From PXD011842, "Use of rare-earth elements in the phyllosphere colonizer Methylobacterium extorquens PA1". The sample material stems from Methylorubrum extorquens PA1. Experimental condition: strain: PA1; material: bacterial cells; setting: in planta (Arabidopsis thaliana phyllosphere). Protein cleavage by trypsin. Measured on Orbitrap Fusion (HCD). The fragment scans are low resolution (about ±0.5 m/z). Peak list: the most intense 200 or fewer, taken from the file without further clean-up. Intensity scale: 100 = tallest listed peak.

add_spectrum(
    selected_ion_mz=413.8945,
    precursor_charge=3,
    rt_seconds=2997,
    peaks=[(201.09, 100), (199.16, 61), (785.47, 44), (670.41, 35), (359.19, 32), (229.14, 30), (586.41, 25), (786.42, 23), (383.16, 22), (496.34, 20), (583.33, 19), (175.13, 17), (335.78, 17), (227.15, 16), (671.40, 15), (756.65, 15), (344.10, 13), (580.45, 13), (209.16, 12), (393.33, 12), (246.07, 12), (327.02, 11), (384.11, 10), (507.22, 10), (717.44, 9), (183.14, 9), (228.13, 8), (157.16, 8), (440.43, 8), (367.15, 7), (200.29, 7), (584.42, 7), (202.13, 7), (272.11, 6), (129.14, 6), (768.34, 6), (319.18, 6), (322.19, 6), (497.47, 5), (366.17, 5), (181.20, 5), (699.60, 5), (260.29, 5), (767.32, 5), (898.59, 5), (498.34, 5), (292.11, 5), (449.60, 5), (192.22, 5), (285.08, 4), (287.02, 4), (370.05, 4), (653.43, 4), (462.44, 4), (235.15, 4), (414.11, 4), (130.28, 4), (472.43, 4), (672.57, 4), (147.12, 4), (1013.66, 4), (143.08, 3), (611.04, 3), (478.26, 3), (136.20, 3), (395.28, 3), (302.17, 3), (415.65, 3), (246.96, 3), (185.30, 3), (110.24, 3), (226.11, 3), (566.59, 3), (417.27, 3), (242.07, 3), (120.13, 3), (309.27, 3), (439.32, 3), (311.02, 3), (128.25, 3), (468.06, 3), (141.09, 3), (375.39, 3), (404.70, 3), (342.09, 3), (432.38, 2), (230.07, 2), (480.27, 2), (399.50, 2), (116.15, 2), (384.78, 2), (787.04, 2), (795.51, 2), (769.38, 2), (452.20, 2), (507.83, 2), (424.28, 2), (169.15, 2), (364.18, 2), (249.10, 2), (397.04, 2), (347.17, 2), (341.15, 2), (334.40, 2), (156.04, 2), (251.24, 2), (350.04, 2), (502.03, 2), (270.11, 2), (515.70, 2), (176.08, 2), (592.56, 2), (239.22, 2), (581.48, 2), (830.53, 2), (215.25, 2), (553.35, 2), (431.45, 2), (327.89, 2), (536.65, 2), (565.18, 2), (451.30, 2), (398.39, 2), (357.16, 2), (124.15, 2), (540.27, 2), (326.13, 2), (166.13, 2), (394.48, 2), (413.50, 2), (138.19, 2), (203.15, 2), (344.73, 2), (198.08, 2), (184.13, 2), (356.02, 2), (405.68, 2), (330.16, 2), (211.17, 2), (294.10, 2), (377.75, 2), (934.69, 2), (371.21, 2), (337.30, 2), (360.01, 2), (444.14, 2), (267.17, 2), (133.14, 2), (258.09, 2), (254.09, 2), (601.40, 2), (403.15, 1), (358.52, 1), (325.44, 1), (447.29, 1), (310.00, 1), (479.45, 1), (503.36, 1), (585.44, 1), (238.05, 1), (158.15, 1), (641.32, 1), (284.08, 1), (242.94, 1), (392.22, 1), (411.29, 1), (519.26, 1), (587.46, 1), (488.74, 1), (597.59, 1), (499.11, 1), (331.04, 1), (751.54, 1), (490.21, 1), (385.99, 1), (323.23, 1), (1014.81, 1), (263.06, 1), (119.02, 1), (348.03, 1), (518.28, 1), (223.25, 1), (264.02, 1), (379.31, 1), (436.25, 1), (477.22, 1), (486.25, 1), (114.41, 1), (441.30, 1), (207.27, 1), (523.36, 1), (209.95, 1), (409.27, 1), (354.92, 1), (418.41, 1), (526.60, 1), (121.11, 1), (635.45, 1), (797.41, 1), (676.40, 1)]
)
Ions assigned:
199.16,a2
785.47,y7
670.41,y6
229.14,y2-NH3
786.42,y7 13C
383.16,y3
496.34,y4
583.33,y5
175.13,y1
335.78,y6++
227.15,b2
671.40,y6 13C
209.16,b2-H2O
393.33,y7++
246.07,y2
507.22,y9++
584.42,y5 13C
497.47,y4 13C
Leading candidate: LLDLDSSLHAR (confidence 0.99)
Modified residues: none | Molecular formula: C53H90N16O18 | Precursor error: -0.2 ppm | Matched intensity: 36% | Residues the ladder does not order: D3-L4